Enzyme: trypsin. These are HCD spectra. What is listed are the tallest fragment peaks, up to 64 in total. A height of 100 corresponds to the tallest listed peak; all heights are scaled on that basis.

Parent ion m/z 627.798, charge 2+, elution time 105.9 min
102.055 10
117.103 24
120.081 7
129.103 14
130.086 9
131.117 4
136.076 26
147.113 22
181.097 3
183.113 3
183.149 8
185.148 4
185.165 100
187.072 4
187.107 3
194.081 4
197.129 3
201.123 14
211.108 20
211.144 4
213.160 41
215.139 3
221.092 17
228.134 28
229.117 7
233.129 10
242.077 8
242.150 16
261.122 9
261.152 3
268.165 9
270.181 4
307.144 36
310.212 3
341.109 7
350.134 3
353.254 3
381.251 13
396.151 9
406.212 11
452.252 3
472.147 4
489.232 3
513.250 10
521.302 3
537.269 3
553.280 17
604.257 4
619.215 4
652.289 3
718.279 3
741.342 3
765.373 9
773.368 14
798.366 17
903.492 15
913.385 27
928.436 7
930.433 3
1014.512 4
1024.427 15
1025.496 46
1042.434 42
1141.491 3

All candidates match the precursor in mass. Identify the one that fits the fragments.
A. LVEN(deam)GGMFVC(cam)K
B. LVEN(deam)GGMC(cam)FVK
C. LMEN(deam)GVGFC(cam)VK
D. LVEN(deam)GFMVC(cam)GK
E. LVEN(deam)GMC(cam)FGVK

Answer A: LVEN(deam)GGMFVC(cam)K. The b and y ions that match come to 10 for A, 8 for B, 4 for C, 7 for D and 7 for E.

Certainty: 99%
Explained peaks: 147.113 -> y1 | 307.144 -> y2 | 406.212 -> y3 | 553.280 -> y4 | 741.342 -> y6 | 798.366 -> y7 | 913.385 -> y8 | 1042.434 -> y9 | 1141.491 -> y10 | 213.160 -> b2 | 129.103 -> y1-H2O | 130.086 -> y1-NH3 | 1024.427 -> y9-H2O | 930.433 -> b9-H2O | 185.165 -> a2 | 201.123 -> internal-VE-CO | 211.108 -> internal-VE-H2O | 229.117 -> internal-VE | 102.055 -> E immonium | 120.081 -> F immonium